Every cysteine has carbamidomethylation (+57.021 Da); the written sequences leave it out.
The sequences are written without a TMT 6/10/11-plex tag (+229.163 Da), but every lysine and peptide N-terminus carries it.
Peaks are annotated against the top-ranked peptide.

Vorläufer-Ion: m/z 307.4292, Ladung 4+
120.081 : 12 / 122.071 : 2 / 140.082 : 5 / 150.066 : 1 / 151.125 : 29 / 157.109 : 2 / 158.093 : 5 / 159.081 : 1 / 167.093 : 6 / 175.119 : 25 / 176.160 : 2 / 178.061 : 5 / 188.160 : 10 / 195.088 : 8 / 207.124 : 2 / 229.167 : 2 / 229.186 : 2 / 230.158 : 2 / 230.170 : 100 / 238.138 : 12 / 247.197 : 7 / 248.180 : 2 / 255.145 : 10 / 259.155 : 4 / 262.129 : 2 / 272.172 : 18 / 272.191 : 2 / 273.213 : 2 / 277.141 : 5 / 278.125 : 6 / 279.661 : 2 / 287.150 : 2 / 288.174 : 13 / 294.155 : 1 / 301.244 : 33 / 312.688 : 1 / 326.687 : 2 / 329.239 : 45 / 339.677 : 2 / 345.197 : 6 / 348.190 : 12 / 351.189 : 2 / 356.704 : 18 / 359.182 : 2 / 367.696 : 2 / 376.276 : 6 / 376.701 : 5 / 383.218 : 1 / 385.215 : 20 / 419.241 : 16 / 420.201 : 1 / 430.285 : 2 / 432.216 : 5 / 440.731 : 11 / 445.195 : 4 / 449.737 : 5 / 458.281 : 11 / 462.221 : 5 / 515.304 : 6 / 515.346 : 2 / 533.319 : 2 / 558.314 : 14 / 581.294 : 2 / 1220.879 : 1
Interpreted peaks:
175.119 y1
272.172 y2
419.241 y3
288.174 y4^2
356.704 y5^2
238.138 y5^3
385.215 y6^2
449.737 y7^2
329.239 b1
458.281 b2
515.304 b3
326.687 b4^2
157.109 y1-H2O
158.093 y1-NH3
255.145 y2-NH3
558.314 y4-NH3
279.661 y4-NH3^2
348.190 y5-NH3^2
376.701 y6-NH3^2
440.731 y7-H2O^2
301.244 a1
430.285 a2
167.093 internal-GH-CO
195.088 internal-GH
351.189 internal-GHR
120.081 immonium F
230.170 whole tag
Hits:
1. VEGHRFPR 99%
Modified residues: only the fixed ones
Precursor error: -0.5 ppm
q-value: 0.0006
From protein: Aminoacylase-1 (ACY1, Q03154)
Organism: Homo sapiens

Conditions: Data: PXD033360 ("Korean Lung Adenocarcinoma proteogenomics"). The sample originates from Homo sapiens. Digestion enzyme: trypsin. MS2 spectra: HCD, acquired on Q Exactive.